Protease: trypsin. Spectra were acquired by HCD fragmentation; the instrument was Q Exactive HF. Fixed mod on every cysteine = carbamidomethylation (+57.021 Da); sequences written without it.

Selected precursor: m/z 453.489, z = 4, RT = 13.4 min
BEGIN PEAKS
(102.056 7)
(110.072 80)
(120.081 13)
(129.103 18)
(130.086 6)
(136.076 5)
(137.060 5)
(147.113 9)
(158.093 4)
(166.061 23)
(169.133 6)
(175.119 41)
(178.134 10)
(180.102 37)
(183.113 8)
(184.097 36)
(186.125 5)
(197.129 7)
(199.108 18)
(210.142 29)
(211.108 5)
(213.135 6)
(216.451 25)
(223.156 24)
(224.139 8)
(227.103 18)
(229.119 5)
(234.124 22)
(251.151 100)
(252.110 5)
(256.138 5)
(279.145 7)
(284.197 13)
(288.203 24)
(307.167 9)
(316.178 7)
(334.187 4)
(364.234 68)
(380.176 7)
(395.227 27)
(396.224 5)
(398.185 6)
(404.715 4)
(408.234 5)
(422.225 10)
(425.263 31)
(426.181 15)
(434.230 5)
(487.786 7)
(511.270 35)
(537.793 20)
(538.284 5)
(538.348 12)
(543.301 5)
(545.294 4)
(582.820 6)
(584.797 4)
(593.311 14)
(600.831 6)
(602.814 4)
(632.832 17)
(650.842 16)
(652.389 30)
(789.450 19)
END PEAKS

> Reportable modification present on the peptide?
The answer is yes: oxidation on M4 and succinylation on K8.

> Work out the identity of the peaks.
175.119 y1, 288.203 y2, 425.263 y3, 213.135 y3^2, 538.348 y4, 652.389 y5, 789.450 y6, 395.227 y6^2, 537.793 y8^2, 650.842 y10^2, 434.230 y10^3, 251.151 b2, 364.234 b3, 511.270 b4, 256.138 b4^2, 158.093 y1-17, 408.234 y3-17, 593.311 y9-18^2, 223.156 a2, 199.108 internal-PE-28, 227.103 internal-PE, 252.110 internal-HN, 398.185 internal-HLM[+15.9949], 102.056 immonium E, 110.072 immonium H

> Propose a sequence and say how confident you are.
LHLM[+15.9949]PEGK[+100.0160]HNLHLR
Probability: 0.99

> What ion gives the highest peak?
The identity of the m/z 251.151 peak is b2: the first 2 residues (LH), charge 1+.

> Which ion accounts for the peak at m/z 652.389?
mz=652.389; ion=y5; description=the last 5 residues (NLHLR), charge 1+

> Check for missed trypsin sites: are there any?
The peptide contains none.

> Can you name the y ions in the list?
y1, y2, y3, y4, y5, y6, y8 and y10.